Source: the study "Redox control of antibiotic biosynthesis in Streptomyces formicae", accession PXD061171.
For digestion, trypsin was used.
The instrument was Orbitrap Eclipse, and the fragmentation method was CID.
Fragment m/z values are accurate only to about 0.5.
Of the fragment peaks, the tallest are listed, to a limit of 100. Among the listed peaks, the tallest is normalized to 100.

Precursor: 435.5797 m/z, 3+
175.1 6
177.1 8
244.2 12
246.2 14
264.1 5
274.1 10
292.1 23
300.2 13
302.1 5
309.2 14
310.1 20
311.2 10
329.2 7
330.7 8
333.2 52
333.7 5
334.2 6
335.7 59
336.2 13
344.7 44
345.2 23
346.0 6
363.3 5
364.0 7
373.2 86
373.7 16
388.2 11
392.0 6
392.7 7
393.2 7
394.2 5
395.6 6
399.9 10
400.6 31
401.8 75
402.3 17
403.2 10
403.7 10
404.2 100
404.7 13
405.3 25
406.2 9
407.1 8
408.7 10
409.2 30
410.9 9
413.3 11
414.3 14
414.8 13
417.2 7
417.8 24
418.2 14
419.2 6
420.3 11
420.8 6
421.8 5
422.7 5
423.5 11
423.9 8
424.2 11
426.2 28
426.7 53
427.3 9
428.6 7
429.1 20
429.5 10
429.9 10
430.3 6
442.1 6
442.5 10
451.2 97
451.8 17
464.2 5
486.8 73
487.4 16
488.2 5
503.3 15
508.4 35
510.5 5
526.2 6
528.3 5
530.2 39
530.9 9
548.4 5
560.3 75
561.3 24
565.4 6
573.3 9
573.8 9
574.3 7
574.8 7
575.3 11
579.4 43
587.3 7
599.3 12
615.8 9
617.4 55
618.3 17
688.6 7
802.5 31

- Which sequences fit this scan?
  [TMTpro]-GPASAGGVASAR 99%

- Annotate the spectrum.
  404.2 -> y4; 451.2 -> b8++; 373.2 -> b6++; 401.8 -> b7++; 560.3 -> y6; 486.8 -> b9++; 617.4 -> y7 or b4; 333.2 -> y3; 344.7 -> y8++; 530.2 -> b3 or b10++; 802.5 -> b7; 561.3 -> y6 13C; 503.3 -> y5; 246.2 -> y2; 388.2 -> y9++; 423.9 -> y10++; 175.1 -> y1